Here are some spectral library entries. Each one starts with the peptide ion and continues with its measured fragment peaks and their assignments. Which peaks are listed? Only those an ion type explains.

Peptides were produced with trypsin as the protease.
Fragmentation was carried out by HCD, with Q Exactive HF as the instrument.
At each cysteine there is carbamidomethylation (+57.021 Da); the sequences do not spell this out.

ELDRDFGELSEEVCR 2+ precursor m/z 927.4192
[102.0548,14] "a1"
[112.0866,17] "R-NH3 immonium"
[120.0805,33] "F immonium"
[133.0419,11] "C(cam) immonium"
[158.0913,15] "y1-NH3"
[173.1276,9] "int. LS-CO"
[175.1183,68] "y1"
[201.1217,12] "int. LS"
[215.1387,29] "a2"
[318.1223,32] "y2-NH3"
[335.1459,10] "y2"
[417.1874,9] "b7^2"
[434.2157,26] "y3"
[563.2582,20] "y4"
[629.2864,32] "b5"
[748.8394,53] "y12^2"
[779.3293,14] "y6"
[862.8920,24] "y14^2"
[892.4169,21] "y7"
[918.4099,100] "p-H2O^2"
[962.4144,16] "b8"
[1075.5065,9] "b9"
[1078.4821,18] "y9"
[1225.5453,33] "y10"
[1291.5684,15] "b11"
[1340.5656,19] "y11"
[1420.6184,19] "b12"
[1519.6620,13] "b13"
ID confidence: very strong, 99%

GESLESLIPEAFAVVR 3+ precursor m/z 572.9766
[102.0548,18] "E immonium"
[120.0803,50] "F immonium"
[143.1174,20] "int. AV-CO"
[158.0915,8] "y1-NH3"
[159.0757,32] "a2"
[171.1117,7] "int. AV"
[173.1276,25] "int. SL-CO"
[175.1179,38] "y1"
[183.1114,6] "int. SL-H2O"
[187.0705,32] "b2"
[191.1162,8] "int. AF-CO"
[199.1067,37] "int. PE-CO"
[201.1224,27] "int. SL"
[219.1116,7] "int. AF"
[227.1015,48] "int. PE"
[243.1320,10] "int. LE"
[256.0910,11] "b3-H2O"
[257.1601,18] "y2-NH3"
[274.1021,12] "b3"
[274.1857,9] "y2"
[298.1382,20] "int. PEA"
[312.1530,16] "int. ESL-H2O"
[330.1633,16] "int. ESL"
[369.1743,7] "b4-H2O"
[373.2533,14] "y3"
[387.1865,6] "b4"
[444.2917,30] "y4"
[444.7479,68] "y8^2"
[516.2319,6] "b5"
[591.3595,37] "y5"
[662.3953,60] "y6"
[698.3339,7] "b7-H2O"
[716.3415,6] "b7"
[791.4378,34] "y7"
[888.4892,100] "y8"
ID confidence: very strong, 99%

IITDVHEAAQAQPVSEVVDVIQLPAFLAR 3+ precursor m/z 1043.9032
[101.0713,16] "Q immonium"
[120.0811,12] "F immonium"
[169.0966,6] "int. PA"
[169.1333,31] "int. PV-CO"
[175.1188,21] "y1"
[187.1074,6] "int. VS"
[197.1287,23] "int. PV"
[199.1803,18] "a2"
[200.1026,8] "int. AQ"
[215.1385,6] "int. IT"
[217.0814,13] "int. TD"
[227.1745,14] "b2"
[242.1493,6] "int. IQ"
[246.1558,8] "y2"
[266.1493,14] "int. PVS-H2O"
[284.1611,17] "int. PVS"
[314.1710,11] "int. VVD"
[359.2386,7] "y3"
[413.2017,28] "int. PVSE"
[512.2725,22] "int. PVSEV"
[539.7806,8] "b10^2"
[575.3004,6] "b11^2"
[611.3350,9] "int. PVSEVV"
[639.3280,15] "b12^2"
[674.3977,100] "y6"
[687.8511,6] "b13^2"
[737.3801,6] "b14^2"
[787.4815,46] "y7"
[808.4169,14] "b7"
[836.4117,6] "b16-H2O^2"
[879.4547,11] "b8"
[898.5165,9] "y8-NH3"
[915.5400,72] "y8"
[950.4972,20] "b9"
[1028.6246,69] "y9"
[1078.5479,21] "b10"
[1127.6965,20] "y10"
[1149.5864,32] "b11"
[1242.7170,46] "y11"
[1277.6472,75] "b12"
[1341.7885,37] "y12"
[1440.8418,7] "y13"
[1656.9054,8] "y15"
ID confidence: very strong, 99%

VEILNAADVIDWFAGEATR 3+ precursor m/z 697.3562
[102.0549,5] "E immonium"
[120.0805,61] "F immonium"
[129.0656,3] "int. AG"
[158.0918,9] "y1-NH3"
[159.0909,100] "W immonium"
[175.1182,22] "y1"
[186.0865,7] "int. NA"
[187.0700,6] "int. AD"
[191.1168,5] "int. FA-CO"
[199.1801,4] "int. IL-CO"
[201.1223,17] "a2"
[219.1116,4] "int. FA"
[227.1740,4] "int. IL"
[228.1327,6] "int. LN"
[229.1170,41] "b2"
[258.1070,7] "int. AAD"
[259.1387,5] "y2-NH3"
[274.1177,8] "int. DW-CO"
[276.1652,7] "y2"
[286.1367,5] "int. ADV"
[299.1694,4] "int. LNA"
[302.1116,7] "int. DW"
[328.1849,4] "int. DVI"
[341.2165,4] "int. ILN"
[342.2002,19] "b3"
[347.2015,16] "y3"
[372.1507,6] "int. NAAD"
[455.2861,4] "b4"
[476.2440,6] "y4"
[533.2656,49] "y5"
[552.2988,3] "b5-NH3"
[604.3022,63] "y6"
[623.3363,5] "b6-NH3"
[640.3655,8] "b6"
[711.3942,4] "b7"
[751.3696,41] "y7"
[826.4263,12] "b8"
[925.4882,8] "b9"
[937.4477,18] "y8"
[1052.4745,25] "y9"
[1165.5605,7] "y10"
ID confidence: very strong, 99%

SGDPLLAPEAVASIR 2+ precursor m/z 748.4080
[102.0548,7] "E immonium"
[145.0604,9] "b2"
[158.0913,9] "y1-NH3"
[175.1183,26] "y1"
[260.0860,17] "b3"
[324.2265,21] "int. PLL"
[357.1383,9] "b4"
[395.2654,9] "int. PLLA"
[470.2219,13] "b5"
[583.3056,15] "b6"
[616.3768,8] "y6"
[654.3450,11] "b7"
[842.4694,100] "y8"
[913.5062,65] "y9"
[1026.5924,28] "y10"
ID confidence: very strong, 99%